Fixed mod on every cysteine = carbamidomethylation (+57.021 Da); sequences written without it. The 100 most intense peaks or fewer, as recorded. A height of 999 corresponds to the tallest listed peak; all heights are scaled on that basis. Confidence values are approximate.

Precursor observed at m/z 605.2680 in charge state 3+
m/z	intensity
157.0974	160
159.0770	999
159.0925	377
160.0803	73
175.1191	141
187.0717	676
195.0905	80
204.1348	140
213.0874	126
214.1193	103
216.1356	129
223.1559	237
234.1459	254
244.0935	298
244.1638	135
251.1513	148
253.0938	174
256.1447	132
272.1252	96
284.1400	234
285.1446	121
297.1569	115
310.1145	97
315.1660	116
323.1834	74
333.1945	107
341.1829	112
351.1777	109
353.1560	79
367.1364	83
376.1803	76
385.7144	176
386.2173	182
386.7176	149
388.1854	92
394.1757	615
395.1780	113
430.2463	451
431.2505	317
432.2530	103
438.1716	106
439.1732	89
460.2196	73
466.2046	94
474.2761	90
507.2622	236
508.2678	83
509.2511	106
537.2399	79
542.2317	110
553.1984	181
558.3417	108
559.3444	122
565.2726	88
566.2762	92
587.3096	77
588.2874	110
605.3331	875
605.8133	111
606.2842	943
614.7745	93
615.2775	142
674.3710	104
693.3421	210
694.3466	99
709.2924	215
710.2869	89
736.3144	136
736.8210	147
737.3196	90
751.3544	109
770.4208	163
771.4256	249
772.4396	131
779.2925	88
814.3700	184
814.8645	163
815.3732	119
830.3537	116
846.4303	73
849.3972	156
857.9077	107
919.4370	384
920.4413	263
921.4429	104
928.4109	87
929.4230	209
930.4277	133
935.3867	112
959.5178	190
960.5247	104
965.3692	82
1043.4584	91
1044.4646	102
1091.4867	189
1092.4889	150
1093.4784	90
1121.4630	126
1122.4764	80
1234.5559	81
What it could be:
- GEGVDAGHGDPEWICSK: 99%
Theoretical neutral mass: 1812.7737 Da; Matched intensity: 39%; Cleavages seen: 10 of 16; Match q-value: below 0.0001; Order taken from the database: G1-E2, D5-G7, G9-D10, P11-E12, S16-K17
Peak assignments:
* 159.0770 = a2
* 159.0925 = imm(W)
* 160.0803 = a2 isotope
* 187.0717 = b2
* 216.1356 = y2-H2O
* 234.1459 = y2
* 244.0935 = b3
* 272.1252 = internal GVD
* 310.1145 = internal HGD
* 353.1560 = b8-H2O++
* 367.1364 = internal GHGD
* 394.1757 = y3
* 395.1780 = y3 isotope
* 460.2196 = y7++
* 507.2622 = y4
* 508.2678 = y4 isotope
* 537.2399 = y9-H2O++
* 614.7745 = y10++
* 693.3421 = y5
* 694.3466 = y5 isotope
* 736.3144 = y13++
* 736.8210 = y13++ isotope
* 737.3196 = y13++ 2nd isotope
* 814.3700 = y15++
* 814.8645 = y15++ isotope
* 815.3732 = y15++ 2nd isotope
* 919.4370 = y7
* 920.4413 = y7 isotope
* 921.4429 = y7 2nd isotope
* 1091.4867 = y9
* 1092.4889 = y9 isotope
* 1121.4630 = b12
Likely co-fragmented peptide: VGGVHDFTDNPDKPWK/3 at m/z 604.63, with b2 157.0974, b3 214.1193, y2 333.1945, y3 430.2463, y4 558.3417, b6 565.2726, y6 770.4208

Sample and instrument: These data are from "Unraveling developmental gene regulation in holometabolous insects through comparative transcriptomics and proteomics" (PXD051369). Sample source (organism): Bombyx mori. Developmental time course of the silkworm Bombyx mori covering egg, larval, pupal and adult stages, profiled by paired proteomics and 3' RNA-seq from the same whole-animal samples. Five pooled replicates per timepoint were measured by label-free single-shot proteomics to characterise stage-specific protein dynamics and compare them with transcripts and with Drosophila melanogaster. The proteins had been digested by trypsin. The measurements used Orbitrap Exploris 480 as the mass spectrometer and HCD for fragmentation.